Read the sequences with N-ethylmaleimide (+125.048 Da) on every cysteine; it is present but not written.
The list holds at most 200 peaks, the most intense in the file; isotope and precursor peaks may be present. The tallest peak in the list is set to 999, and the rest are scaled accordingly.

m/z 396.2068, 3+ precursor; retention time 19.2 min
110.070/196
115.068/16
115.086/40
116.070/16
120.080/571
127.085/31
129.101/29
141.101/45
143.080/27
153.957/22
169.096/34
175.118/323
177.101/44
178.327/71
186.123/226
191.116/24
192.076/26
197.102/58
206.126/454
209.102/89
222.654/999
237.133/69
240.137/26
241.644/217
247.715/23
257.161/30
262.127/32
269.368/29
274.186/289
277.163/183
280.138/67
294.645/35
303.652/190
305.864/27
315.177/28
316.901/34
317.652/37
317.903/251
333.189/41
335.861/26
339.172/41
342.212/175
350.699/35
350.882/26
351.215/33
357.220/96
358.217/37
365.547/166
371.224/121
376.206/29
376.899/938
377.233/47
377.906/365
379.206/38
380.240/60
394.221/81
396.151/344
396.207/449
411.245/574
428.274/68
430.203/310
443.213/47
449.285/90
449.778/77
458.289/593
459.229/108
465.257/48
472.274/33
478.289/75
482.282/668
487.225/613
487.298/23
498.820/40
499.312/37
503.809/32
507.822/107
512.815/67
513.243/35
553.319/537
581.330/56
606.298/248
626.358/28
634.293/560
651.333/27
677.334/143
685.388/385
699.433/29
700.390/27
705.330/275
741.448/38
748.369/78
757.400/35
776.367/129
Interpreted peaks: 175.118 is y_1 +R, 274.186 is y_2 +V, 411.245 is y_3 +H, 206.126 is y_3 2+, 482.282 is y_4 +A, 241.644 is y_4 2+, 553.319 is y_5 +A, 277.163 is y_5 2+, 700.390 is y_6 +F, 350.699 is y_6 2+, 379.206 is y_7 2+ +G, 315.177 is b_3 +GRT, 430.203 is b_4 +N[Deamidated], 487.225 is b_5 +G, 634.293 is b_6 +F, 317.652 is b_6 2+, 705.330 is b_7 +A, 776.367 is b_8 +A, 257.161 is y_2-NH3, 394.221 is y_3-NH3, 465.257 is y_4-NH3, 197.102 is b_2-NH3, 459.229 is a_5, 606.298 is a_6, 677.334 is a_7, 748.369 is a_8, 396.207 is p 3+, 115.086 is int AA-CO, 143.080 is int AA, 209.102 is int AH, 237.133 is int HV, 280.138 is int AAH, 110.070 is imm(H), 120.080 is imm(F)
Interpretation: GRTN[Deamidated]GFAAHVR (99%)
PTMs: deamidation on N4; Formula: C50H79N19O15; Calculated monoisotopic mass: 1185.6003 Da; Cleavages seen: 8 of 10; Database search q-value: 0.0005; Precursor neutral mass: 1185.599 Da; Order not fixed by the main ion series: G1-T3

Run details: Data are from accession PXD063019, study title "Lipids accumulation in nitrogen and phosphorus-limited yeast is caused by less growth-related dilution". Species listed for the study: Yarrowia lipolytica and Rhodotorula toruloides. The sample: strain: IFO0880; material: cells; method: label-free data-dependent acquisition, Orbitrap Fusion Lumos. Proteins were subjected to digestion with trypsin. Fragmentation mode: HCD.